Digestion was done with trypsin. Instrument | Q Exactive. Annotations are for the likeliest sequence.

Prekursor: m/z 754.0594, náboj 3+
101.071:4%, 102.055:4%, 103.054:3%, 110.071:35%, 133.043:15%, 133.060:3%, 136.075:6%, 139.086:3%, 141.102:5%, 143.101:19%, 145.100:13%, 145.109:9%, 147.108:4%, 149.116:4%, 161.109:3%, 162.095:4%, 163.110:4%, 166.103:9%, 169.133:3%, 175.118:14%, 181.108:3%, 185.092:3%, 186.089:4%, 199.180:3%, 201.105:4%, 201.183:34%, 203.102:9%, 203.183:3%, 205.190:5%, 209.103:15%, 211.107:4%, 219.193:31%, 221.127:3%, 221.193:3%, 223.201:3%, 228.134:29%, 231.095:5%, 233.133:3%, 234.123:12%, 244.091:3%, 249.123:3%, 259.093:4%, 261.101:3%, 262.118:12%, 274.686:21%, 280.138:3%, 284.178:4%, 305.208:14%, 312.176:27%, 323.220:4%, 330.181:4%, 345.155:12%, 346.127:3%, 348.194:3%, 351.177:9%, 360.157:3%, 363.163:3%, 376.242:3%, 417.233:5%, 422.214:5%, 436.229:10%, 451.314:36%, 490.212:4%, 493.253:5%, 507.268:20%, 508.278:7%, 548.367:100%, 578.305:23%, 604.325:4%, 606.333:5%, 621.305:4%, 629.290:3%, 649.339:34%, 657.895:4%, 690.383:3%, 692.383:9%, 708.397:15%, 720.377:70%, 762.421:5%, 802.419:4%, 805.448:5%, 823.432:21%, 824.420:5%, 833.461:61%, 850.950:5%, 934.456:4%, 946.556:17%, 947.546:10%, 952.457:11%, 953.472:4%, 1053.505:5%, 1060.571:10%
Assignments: 451.314 -> y1 +K[iTRAQ8plex], 548.367 -> y2 +P, 274.686 -> y2^2, 708.397 -> y3 +C[Carbamidomethyl], 823.432 -> y4 +D, 952.457 -> y5 +E, 1053.505 -> y6 +T, 228.134 -> b2 +VQ, 436.229 -> b4 +AH, 507.268 -> b5 +A, 578.305 -> b6 +A, 649.339 -> b7 +A, 720.377 -> b8 +A, 833.461 -> b9 +L, 417.233 -> b9^2, 946.556 -> b10 +I, 1060.571 -> b11 +N, 604.325 -> b12^2 +F, 690.383 -> y3-18, 934.456 -> y5-18, 211.107 -> b2-17, 692.383 -> a8, 181.108 -> int AH-28, 203.102 -> int TE-28, 209.103 -> int AH, 221.127 -> int FT-28, 231.095 -> int TE, 234.123 -> int NF-28, 249.123 -> int FT, 262.118 -> int NF, 280.138 -> int AHA, 345.155 -> int NFT-18, 351.177 -> int AHAA, 363.163 -> int NFT, 101.071 -> imm Q, 102.055 -> imm E, 110.071 -> imm H, 133.043 -> imm C(cam)
Likeliest peptide: VQAHAAAALINFTEDC[Carbamidomethyl]PK[iTRAQ8plex], probability 99%
Modifications: carbamidomethylation on C16 and an iTRAQ 8-plex tag on K18; Molecular formula: C92[13C]7H158N27[15N]O30S; Mass error: -2.7 ppm; Matched intensity: 65%; Cleavages seen: 15 of 17; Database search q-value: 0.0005; Measured neutral mass: 2259.156 Da; Order not fixed by the main ion series: V1-Q2, A3-H4